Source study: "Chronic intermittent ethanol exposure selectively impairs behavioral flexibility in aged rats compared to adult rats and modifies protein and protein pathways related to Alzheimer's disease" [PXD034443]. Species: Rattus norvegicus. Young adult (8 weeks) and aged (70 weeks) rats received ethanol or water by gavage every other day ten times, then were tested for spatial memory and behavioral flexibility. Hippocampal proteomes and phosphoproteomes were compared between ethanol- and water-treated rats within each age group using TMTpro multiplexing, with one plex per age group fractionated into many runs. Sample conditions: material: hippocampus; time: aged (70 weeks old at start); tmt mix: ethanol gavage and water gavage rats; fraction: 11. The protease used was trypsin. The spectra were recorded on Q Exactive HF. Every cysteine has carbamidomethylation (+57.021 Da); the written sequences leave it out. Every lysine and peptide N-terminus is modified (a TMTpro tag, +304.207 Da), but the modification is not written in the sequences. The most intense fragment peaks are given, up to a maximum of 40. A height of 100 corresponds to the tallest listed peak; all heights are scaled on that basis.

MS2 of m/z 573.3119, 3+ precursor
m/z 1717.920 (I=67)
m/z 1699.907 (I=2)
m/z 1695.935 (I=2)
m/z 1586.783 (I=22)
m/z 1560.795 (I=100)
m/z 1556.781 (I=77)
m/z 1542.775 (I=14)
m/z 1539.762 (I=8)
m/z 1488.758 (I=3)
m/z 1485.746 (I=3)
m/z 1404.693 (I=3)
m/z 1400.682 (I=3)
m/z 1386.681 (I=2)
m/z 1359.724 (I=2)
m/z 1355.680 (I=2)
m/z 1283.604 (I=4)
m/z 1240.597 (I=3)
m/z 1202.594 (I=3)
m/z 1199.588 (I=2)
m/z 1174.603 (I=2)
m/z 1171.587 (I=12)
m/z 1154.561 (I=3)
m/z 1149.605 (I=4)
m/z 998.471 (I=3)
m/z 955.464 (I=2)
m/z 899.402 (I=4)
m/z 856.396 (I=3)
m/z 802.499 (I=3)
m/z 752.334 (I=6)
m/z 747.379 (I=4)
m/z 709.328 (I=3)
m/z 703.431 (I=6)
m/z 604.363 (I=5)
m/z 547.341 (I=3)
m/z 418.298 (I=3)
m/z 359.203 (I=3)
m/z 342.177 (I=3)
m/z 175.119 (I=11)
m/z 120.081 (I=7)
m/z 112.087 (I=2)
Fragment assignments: no assignments
Call: no peptide assigned